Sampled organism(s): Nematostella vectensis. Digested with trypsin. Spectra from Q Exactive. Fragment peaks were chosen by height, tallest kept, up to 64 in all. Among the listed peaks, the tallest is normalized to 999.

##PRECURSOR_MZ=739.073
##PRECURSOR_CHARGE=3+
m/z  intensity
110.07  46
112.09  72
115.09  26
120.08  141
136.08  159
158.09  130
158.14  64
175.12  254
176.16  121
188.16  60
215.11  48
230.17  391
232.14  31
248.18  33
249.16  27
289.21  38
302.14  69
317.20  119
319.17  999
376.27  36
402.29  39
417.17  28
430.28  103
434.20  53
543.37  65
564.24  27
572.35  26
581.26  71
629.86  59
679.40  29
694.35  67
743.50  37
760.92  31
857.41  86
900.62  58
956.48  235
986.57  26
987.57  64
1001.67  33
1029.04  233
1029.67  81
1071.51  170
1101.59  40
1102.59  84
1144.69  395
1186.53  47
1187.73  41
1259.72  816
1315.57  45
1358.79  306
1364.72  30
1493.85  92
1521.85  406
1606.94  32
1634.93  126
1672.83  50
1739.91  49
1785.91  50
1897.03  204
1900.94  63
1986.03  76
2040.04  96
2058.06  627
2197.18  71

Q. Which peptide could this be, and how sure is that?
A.
#1 [TMT6plex]-SLLK[TMT6plex]EDDVYIFDSGR [99%]

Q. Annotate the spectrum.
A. imm R-NH3 = 112.09; imm F = 120.08; imm Y = 136.08; y1-NH3 = 158.09; y1 = 175.12; y2-NH3 = 215.11; whole tag = 230.17; y2 = 232.14; a1 = 289.21; y3-NH3 = 302.14; b1 = 317.20; y3 = 319.17; a2 = 402.29; y4-NH3 = 417.17; b2 = 430.28; y4 = 434.20; b3 = 543.37; y5-NH3 = 564.24; y5 = 581.26; y6 = 694.35; y7 = 857.41; b4 = 900.62; y8 = 956.48; a5 = 1001.67; b5 = 1029.67; y9 = 1071.51; b6 = 1144.69; y10 = 1186.53; b7 = 1259.72; y11 = 1315.57; b8 = 1358.79; a9 = 1493.85; b9 = 1521.85; a10 = 1606.94; b10 = 1634.93; y12 = 1672.83; y13 = 1785.91; b12 = 1897.03

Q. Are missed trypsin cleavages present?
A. Yes; the enzyme missed 1, after K4.

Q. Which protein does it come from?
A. Gelsolin-like domain-containing protein (NEMVEDRAFT_v1g243391, A7S7K4), residues 300 to 314.

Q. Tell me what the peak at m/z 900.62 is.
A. It is b4 at m/z 900.62: the first 4 residues (SLLK), charge 1+.

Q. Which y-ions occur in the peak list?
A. y1, y2, y3, y4, y5, y6, y7, y8, y9, y10, y11, y12 and y13.